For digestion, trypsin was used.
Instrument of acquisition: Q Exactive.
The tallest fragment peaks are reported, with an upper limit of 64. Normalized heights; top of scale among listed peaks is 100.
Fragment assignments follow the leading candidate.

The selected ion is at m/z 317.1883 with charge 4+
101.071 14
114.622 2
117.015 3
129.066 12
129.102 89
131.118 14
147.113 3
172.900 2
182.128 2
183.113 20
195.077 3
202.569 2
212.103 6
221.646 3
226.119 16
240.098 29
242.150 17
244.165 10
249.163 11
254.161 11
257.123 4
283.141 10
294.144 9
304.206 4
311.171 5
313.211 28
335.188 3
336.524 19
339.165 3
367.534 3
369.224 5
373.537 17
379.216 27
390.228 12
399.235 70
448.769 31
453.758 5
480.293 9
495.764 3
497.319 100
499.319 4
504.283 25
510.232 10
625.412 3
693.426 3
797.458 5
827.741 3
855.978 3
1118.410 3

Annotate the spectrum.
{"147.113": "y1", "244.165": "y2", "497.319": "y4", "249.163": "y4(2+)", "625.412": "y5", "313.211": "y5(2+)", "797.458": "y7", "399.235": "y7(2+)", "448.769": "y8(2+)", "242.150": "b2", "129.102": "y1-18", "480.293": "y4-17", "390.228": "y7-18(2+)", "504.283": "y9-17(2+)", "254.161": "int PR", "257.123": "int QQ", "101.071": "immonium Q"}

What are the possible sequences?
#1 LQQVGDKPRPK	near certain

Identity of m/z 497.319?
The peak at m/z 497.319 is assigned to y4, which represents the last 4 residues (PRPK), charge 1+.

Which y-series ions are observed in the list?
y1, y2, y4, y5, y7 and y8.

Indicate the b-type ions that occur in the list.
b2.

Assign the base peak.
m/z 497.319, ion y4, the last 4 residues (PRPK), charge 1+.